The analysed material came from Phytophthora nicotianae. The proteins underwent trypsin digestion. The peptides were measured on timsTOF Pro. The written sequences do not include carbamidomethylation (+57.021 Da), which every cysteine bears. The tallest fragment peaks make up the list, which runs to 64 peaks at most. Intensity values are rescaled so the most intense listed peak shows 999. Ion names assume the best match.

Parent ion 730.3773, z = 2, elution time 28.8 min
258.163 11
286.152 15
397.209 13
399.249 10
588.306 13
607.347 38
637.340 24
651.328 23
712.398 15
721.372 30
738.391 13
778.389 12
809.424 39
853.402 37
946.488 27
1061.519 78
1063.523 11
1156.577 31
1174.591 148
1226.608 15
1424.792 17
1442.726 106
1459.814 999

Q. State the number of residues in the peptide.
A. 12 residues in total.

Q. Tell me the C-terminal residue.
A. Lysine, written K.

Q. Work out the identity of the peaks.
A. 397.209 (y3), 607.347 (y5), 738.391 (y6), 809.424 (y7), 946.488 (y8), 1061.519 (y9), 1174.591 (y10), 637.340 (y11²⁺), 286.152 (b2), 651.328 (b5), 853.402 (b7), 1063.523 (b9), 1226.608 (b10), 1156.577 (y10-H2O), 258.163 (a2), 721.372 (precursor-H2O²⁺)

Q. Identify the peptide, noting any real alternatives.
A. WVLN(deam)HAMPIYSK
P(correct): 99%